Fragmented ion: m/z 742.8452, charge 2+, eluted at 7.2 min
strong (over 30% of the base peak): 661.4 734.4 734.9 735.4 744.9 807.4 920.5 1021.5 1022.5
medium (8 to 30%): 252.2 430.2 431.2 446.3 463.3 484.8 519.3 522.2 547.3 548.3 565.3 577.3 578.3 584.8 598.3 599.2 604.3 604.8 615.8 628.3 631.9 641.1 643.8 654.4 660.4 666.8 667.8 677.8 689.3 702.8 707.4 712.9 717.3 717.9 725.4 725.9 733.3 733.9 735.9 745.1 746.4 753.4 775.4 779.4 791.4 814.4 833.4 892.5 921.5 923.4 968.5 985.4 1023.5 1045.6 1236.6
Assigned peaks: 807.4 is y7 | 661.4 is b5-NH3 or y11^2 | 920.5 is y8 | 1022.5 is b8 | 1021.5 is y9 | 660.4 is b5-H2O | 547.3 is b4-H2O | 565.3 is b4 | 779.4 is b6 | 1023.5 is b8 13C | 604.3 is y10^2 | 921.5 is y8 13C | 689.3 is y6-NH3 | 733.9 is prec-H2O^2 | 463.3 is y4 | 577.3 is y5 | 446.3 is b3-H2O or y4-NH3
Ranked matches:
1. YNK(cm)TLTENDNSK: 0.75
2. something unlisted: 0.25
Measured neutral mass: 1483.676 Da

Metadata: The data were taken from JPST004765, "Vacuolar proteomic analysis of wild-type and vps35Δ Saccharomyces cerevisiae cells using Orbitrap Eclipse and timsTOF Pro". Organism(s): Saccharomyces cerevisiae. Sample conditions: strain: BY4741; material: isolated vacuoles; genotype: vps35 deletion; time: stationary phase. Digestion protease: trypsin. Low-resolution MS/MS; allow 0.5 m/z on fragment masses.